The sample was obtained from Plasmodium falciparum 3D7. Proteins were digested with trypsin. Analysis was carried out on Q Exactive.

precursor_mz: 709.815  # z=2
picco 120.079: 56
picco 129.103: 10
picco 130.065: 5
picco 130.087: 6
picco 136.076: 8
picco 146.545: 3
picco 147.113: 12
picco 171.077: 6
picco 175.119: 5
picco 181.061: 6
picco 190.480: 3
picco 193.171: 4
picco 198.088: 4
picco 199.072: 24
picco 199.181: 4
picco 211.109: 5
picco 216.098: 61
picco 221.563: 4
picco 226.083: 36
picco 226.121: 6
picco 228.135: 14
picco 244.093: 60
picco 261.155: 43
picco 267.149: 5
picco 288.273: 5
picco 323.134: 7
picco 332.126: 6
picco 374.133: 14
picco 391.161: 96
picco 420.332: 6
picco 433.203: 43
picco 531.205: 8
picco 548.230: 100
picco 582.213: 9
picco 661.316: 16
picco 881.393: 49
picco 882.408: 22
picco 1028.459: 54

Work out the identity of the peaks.
147.113: y1; 261.155: y2; 433.203: y4; 548.230: y5; 661.316: y6; 881.393: y8; 1028.459: y9; 244.093: b2; 391.161: b3; 129.103: y1-H2O; 130.087: y1-NH3; 531.205: y5-NH3; 226.083: b2-H2O; 374.133: b3-NH3; 216.098: a2; 120.079: imm(F); 136.076: imm(Y)

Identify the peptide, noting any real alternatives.
NEFFGYLN[Deamidated]GDNK [0.99]

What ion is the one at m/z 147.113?
The peak at m/z 147.113 comes from y1, that is, the last residue (K), charge 1+.

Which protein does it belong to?
Uncharacterized protein (PF3D7_0204200, Q8I665), residues 35 to 46.

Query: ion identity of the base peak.
m/z 548.230: y5, the last 5 residues (NGDNK), charge 1+.

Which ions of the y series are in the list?
y1, y2, y4, y5, y6, y8 and y9.